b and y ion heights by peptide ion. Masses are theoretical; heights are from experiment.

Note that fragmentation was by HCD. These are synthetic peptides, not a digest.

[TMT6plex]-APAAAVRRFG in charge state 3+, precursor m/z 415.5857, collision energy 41
<pre>
mz:223.108 | relInt:2 | ion:y2
mz:301.207 | relInt:100 | ion:b1
mz:379.209 | relInt:11 | ion:y3
mz:388.730 | relInt:2 | ion:y7++
mz:398.260 | relInt:13 | ion:b2
mz:424.248 | relInt:4 | ion:y8++
mz:469.297 | relInt:57 | ion:b3
mz:472.775 | relInt:30 | ion:y9++
mz:535.310 | relInt:2 | ion:y4
mz:540.334 | relInt:27 | ion:b4
mz:611.371 | relInt:8 | ion:b5
mz:705.415 | relInt:2 | ion:y6
mz:776.453 | relInt:6 | ion:y7
mz:847.490 | relInt:6 | ion:y8
mz:944.542 | relInt:5 | ion:y9
</pre>

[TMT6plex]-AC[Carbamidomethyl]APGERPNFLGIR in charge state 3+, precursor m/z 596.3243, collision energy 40
<pre>
mz:175.119 | relInt:94 | ion:y1
mz:288.203 | relInt:5 | ion:y2
mz:301.207 | relInt:26 | ion:b1
mz:345.224 | relInt:16 | ion:y3
mz:408.740 | relInt:4 | ion:y7++
mz:458.309 | relInt:13 | ion:y4
mz:461.238 | relInt:58 | ion:b2
mz:486.250 | relInt:12 | ion:b7++
mz:532.275 | relInt:70 | ion:b3
mz:551.312 | relInt:2 | ion:y9++
mz:579.823 | relInt:1 | ion:y10++
mz:591.798 | relInt:25 | ion:b9++
mz:605.377 | relInt:14 | ion:y5
mz:628.349 | relInt:14 | ion:y11++
mz:663.867 | relInt:7 | ion:y12++
mz:665.332 | relInt:17 | ion:b10++
mz:686.349 | relInt:19 | ion:b5
mz:719.420 | relInt:17 | ion:y6
mz:721.874 | relInt:10 | ion:b11++
mz:743.883 | relInt:8 | ion:y13++
mz:750.385 | relInt:32 | ion:b12++
mz:806.927 | relInt:8 | ion:b13++
mz:816.473 | relInt:100 | ion:y7
mz:971.493 | relInt:1 | ion:b7
mz:1101.616 | relInt:1 | ion:y9
mz:1255.691 | relInt:1 | ion:y11
</pre>

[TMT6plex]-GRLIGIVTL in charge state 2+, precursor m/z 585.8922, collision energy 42
<pre>
mz:132.102 | relInt:27 | ion:y1
mz:233.150 | relInt:79 | ion:y2
mz:287.192 | relInt:3 | ion:b1
mz:332.218 | relInt:2 | ion:y3
mz:335.234 | relInt:7 | ion:b4++
mz:363.745 | relInt:100 | ion:b5++
mz:420.287 | relInt:88 | ion:b6++
mz:443.293 | relInt:12 | ion:b2
mz:469.821 | relInt:51 | ion:b7++
mz:520.345 | relInt:18 | ion:b8++
mz:556.377 | relInt:4 | ion:b3
mz:669.461 | relInt:3 | ion:b4
mz:726.482 | relInt:37 | ion:b5
mz:839.566 | relInt:39 | ion:b6
mz:938.635 | relInt:9 | ion:b7
mz:1039.682 | relInt:1 | ion:b8
</pre>

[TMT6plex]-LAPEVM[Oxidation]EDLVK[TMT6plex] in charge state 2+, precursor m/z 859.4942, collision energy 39
<pre>
mz:343.254 | relInt:92 | ion:b1
mz:376.276 | relInt:60 | ion:y1
mz:414.291 | relInt:100 | ion:b2
mz:475.344 | relInt:19 | ion:y2
mz:511.344 | relInt:2 | ion:b3
mz:588.428 | relInt:42 | ion:y3
mz:640.387 | relInt:22 | ion:b4
mz:652.852 | relInt:1 | ion:y9++
mz:703.455 | relInt:11 | ion:y4
mz:739.455 | relInt:12 | ion:b5
mz:832.498 | relInt:9 | ion:y5
mz:886.491 | relInt:1 | ion:b6
mz:979.533 | relInt:2 | ion:y6
mz:1130.560 | relInt:3 | ion:b8
mz:1243.644 | relInt:1 | ion:b9
mz:1304.697 | relInt:3 | ion:y9
mz:1375.734 | relInt:1 | ion:y10
</pre>

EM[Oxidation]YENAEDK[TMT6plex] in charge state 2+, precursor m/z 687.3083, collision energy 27
<pre>
mz:277.085 | relInt:39 | ion:b2
mz:376.276 | relInt:48 | ion:y1
mz:440.149 | relInt:13 | ion:b3
mz:491.303 | relInt:75 | ion:y2
mz:620.345 | relInt:100 | ion:y3
mz:691.382 | relInt:50 | ion:y4
mz:754.271 | relInt:11 | ion:b6
mz:805.425 | relInt:42 | ion:y5
mz:934.468 | relInt:20 | ion:y6
mz:1097.531 | relInt:21 | ion:y7
</pre>

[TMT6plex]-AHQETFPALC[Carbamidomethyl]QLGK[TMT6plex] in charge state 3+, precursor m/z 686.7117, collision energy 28
<pre>
mz:283.666 | relInt:2 | ion:b3++
mz:337.724 | relInt:2 | ion:y4++
mz:348.187 | relInt:6 | ion:b4++
mz:376.276 | relInt:10 | ion:y1
mz:398.711 | relInt:20 | ion:b5++
mz:417.739 | relInt:10 | ion:y5++
mz:433.297 | relInt:100 | ion:y2
mz:438.266 | relInt:5 | ion:b2
mz:472.245 | relInt:26 | ion:b6++
mz:474.281 | relInt:3 | ion:y6++
mz:520.772 | relInt:15 | ion:b7++
mz:546.381 | relInt:52 | ion:y3
mz:556.290 | relInt:65 | ion:b8++
mz:558.326 | relInt:36 | ion:y8++
mz:566.325 | relInt:3 | ion:b3
mz:612.832 | relInt:31 | ion:b9++
mz:631.860 | relInt:5 | ion:y9++
mz:674.440 | relInt:32 | ion:y4
mz:692.848 | relInt:14 | ion:b10++
mz:695.367 | relInt:8 | ion:b4
mz:756.877 | relInt:25 | ion:b11++
mz:796.415 | relInt:12 | ion:b5
mz:813.419 | relInt:10 | ion:b12++
mz:834.471 | relInt:35 | ion:y5
mz:841.930 | relInt:1 | ion:b13++
mz:943.484 | relInt:43 | ion:b6
mz:947.555 | relInt:11 | ion:y6
mz:1018.592 | relInt:5 | ion:y7
mz:1111.573 | relInt:10 | ion:b8
mz:1115.644 | relInt:14 | ion:y8
mz:1224.657 | relInt:14 | ion:b9
mz:1262.713 | relInt:1 | ion:y9
mz:1384.688 | relInt:2 | ion:b10
</pre>